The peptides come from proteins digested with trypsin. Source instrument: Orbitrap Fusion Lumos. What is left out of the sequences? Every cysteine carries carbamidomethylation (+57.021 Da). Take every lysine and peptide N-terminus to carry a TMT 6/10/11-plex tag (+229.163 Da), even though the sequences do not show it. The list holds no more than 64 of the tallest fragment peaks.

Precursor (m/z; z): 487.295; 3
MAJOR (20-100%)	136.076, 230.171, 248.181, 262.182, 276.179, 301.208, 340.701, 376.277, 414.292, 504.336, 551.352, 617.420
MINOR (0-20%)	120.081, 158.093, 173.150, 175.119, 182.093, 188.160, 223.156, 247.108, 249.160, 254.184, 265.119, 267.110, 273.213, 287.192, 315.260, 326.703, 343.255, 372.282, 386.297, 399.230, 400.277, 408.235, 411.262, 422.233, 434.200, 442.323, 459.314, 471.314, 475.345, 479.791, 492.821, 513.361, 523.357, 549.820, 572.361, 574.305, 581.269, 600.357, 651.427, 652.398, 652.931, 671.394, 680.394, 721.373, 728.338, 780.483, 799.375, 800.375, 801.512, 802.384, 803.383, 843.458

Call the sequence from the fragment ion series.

With m/z 487.295 and charge 3+, the precursor has a neutral mass of 1458.863 Da.

From a start of water plus a proton (19.018), the y ions read from the C-terminal end:
y1 376.277: +357.259 = K(+229.16)
y2 504.336: +128.059 = Q
y3 617.420: +113.084 = L/I
y4 780.483: +163.063 = Y
Going from the last y ion to the whole peptide (MH+): 679.39 = a gap, not read here

b series, N-terminal end first, starting from the mass of a proton (1.007):
b1 301.208: +300.201 = A with the terminal +229.16
b2 414.292: +113.084 = L/I
b3 551.352: +137.060 = H
b4 680.394: +129.042 = E
b5 843.458: +163.064 = Y
The last b ion falls 598.40 short of MH+ minus water, which corresponds to a gap, not read here

The peptide comes out as AIHEYLQK, calculated mass 1458.860 Da. The mass differences alone cannot distinguish L from I.

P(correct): 99%
Fragment ions: 136.076 Imm-Y, 230.171 whole tag, 267.110 int HE, 273.213 a_1, 276.179 b_3^2+, 301.208 b_1, 340.701 b_4^2+, 376.277 y_1, 386.297 a_2, 414.292 b_2, 422.233 b_5^2+, 504.336 y_2, 523.357 a_3, 551.352 b_3, 617.420 y_3, 652.398 a_4, 680.394 b_4, 780.483 y_4, 843.458 b_5